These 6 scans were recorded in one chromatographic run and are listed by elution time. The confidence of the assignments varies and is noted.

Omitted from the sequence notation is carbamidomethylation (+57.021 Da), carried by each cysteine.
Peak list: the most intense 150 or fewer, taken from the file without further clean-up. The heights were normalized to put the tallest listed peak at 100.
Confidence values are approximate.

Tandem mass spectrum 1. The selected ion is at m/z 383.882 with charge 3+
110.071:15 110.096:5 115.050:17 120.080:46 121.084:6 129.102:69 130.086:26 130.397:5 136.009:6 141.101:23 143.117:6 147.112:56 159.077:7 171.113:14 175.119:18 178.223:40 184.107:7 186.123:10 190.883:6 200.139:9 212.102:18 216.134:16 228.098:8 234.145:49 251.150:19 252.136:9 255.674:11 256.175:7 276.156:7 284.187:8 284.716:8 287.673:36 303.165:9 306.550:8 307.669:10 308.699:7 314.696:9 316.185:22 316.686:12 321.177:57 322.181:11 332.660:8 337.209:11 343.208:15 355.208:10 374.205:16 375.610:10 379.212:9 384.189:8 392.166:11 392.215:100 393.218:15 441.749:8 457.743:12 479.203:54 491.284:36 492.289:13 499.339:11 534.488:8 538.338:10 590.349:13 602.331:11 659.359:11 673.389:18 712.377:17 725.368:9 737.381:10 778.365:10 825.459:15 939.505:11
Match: LGK(gg)M(ox)VVASSK 0.99
Bonds covered: 8 of 9
Observed mass: 1148.624 Da
Annotated peaks: y(1) 147.112; y(2) 234.145; y(3) 321.177; y(4) 392.215; y(5) 491.284; y(6) 590.349; y(7) 737.381; b(2) 171.113; b(5) 659.359; y(1)-H2O 129.102; y(1)-NH3 130.086; y(2)-H2O 216.134; y(3)-H2O 303.165; y(4)-H2O 374.205; y(7)-CH4SO 673.389; a(2) 143.117; y(3) isotope 322.181; y(4) isotope 393.218; y(5) isotope 492.289

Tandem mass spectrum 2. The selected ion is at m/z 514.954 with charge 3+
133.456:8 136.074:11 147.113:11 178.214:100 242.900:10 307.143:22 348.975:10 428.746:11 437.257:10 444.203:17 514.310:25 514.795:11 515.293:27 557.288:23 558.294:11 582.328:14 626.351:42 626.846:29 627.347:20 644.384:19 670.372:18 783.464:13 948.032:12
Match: KYPEK(gg)LIIHCK 0.90 / K(gg)YPEKLIIHCK 0.05
Bonds covered: 7 of 10
Observed mass: 1541.840 Da
Annotated peaks for the first candidate: y(1) 147.113; y(2) 307.143; y(3) 444.203; y(4) 557.288; y(5) 670.372; y(6) 783.464; y(9) 2+ 626.351; internal PEK(gg)L 582.328; imm Y 136.074; y(4) isotope 558.294

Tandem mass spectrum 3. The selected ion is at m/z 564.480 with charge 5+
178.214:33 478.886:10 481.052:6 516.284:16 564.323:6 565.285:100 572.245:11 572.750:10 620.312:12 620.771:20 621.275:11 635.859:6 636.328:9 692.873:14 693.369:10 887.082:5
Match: K(gg)TVTIENHPHLPPPPMCSVHPCR 0.60
Observed mass: 2817.364 Da
Annotated peaks: y(9) 2+ 572.245; y(10) 2+ 620.771; y(12) 3+ 478.886; b(10) 2+ 636.328; b(11) 2+ 692.873; y(9) 2+ isotope 572.750; y(10) 2+ isotope 621.275; b(11) 2+ isotope 693.369

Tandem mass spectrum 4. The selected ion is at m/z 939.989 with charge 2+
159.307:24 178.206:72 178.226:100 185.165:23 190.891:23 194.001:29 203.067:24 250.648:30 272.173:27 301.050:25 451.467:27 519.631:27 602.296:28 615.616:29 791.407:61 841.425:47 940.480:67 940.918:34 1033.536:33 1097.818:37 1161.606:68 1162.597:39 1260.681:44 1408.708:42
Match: VVGSEFVQK(gg)YLGEGPR 0.90
Bonds covered: 5 of 15
Observed mass: 1877.963 Da
Annotated peaks: y(2) 272.173; y(7) 791.407; y(8) 1033.536; y(9) 1161.606; y(10) 1260.681

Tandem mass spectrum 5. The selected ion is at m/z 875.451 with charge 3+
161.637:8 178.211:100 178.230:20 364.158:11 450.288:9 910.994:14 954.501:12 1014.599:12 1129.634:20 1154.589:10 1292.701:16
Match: GGNYAVELVNDSLYDWNVK(gg)LLK 0.55
Observed mass: 2623.331 Da
Annotated peaks: y(7) 1014.599; y(8) 1129.634; y(9) 1292.701; y(14) 2+ 910.994

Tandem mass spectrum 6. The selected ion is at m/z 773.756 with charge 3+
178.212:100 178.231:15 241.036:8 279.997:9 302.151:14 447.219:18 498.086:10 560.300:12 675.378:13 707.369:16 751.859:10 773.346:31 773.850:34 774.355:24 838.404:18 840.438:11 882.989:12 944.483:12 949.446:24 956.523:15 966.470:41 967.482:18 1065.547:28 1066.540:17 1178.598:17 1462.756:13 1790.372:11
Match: ATFLK(gg)LAGPQLVQMFIGDGAK 0.90
Bonds covered: 7 of 20
Observed mass: 2318.246 Da
Annotated peaks: y(5) 447.219; y(6) 560.300; y(7) 707.369; y(8) 838.404; y(9) 966.470; y(10) 1065.547; b(5) 675.378; y(9)-NH3 949.446; b(3)-H2O 302.151; b(17)-H2O 2+ 956.523; y(9) isotope 967.482

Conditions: In terms of species, the sample is from Homo sapiens. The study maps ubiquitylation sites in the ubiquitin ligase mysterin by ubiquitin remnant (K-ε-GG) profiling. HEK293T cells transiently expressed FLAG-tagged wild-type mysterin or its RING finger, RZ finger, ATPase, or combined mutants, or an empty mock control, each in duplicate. The digest was prepared with trypsin. Instrument = Orbitrap Fusion Lumos; fragmentation = HCD.